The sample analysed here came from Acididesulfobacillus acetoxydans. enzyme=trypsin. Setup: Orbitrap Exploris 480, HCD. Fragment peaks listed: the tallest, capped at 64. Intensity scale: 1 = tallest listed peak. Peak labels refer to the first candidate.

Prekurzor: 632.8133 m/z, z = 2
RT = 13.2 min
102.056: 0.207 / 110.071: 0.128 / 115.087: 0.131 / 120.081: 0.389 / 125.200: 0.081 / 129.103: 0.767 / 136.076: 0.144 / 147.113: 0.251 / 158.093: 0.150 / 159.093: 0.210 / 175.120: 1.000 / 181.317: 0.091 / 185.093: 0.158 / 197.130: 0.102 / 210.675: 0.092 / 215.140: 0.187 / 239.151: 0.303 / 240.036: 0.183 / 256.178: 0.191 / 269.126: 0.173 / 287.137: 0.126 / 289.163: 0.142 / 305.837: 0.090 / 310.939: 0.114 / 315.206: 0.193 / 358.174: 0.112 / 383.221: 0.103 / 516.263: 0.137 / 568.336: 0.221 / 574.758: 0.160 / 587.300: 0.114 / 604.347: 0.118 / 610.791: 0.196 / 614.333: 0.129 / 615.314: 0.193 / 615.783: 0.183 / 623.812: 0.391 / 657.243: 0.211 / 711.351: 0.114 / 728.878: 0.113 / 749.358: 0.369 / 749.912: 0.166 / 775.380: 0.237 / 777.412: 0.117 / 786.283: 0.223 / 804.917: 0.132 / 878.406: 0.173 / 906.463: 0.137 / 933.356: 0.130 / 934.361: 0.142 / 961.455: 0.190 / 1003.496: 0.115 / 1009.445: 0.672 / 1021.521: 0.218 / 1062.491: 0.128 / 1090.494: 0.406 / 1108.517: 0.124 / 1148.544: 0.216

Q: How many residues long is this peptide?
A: 10 residues long.

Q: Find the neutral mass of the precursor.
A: (m/z − 1.00728) × 2 = 1263.612 Da.

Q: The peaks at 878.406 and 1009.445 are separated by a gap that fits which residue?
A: The match is methionine (M): gap 131.039, residue mass 131.040.

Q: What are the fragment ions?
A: 102.056: imm. E | 158.093: y1-NH3 | 159.093: imm. W | 175.120: y1 | 239.151: b2-NH3 | 256.178: b2 | 287.137: y2-NH3 | 516.263: b4 | 574.758: y9-NH3^2 | 623.812: precursor-H2O^2 | 749.358: y6 | 775.380: b7 | 878.406: y7 | 961.455: b8 | 1009.445: y8 | 1090.494: b9

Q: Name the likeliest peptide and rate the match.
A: VRMETGTWER
How sure: almost certain

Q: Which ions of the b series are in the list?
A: b2, b4, b7, b8 and b9.

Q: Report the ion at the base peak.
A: At m/z 175.120 the ion is y1, which denotes the last residue (R), charge 1+.

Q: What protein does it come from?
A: Cyclic pyranopterin monophosphate synthase (moaC, A0A8S0WX52), residues 33 to 42.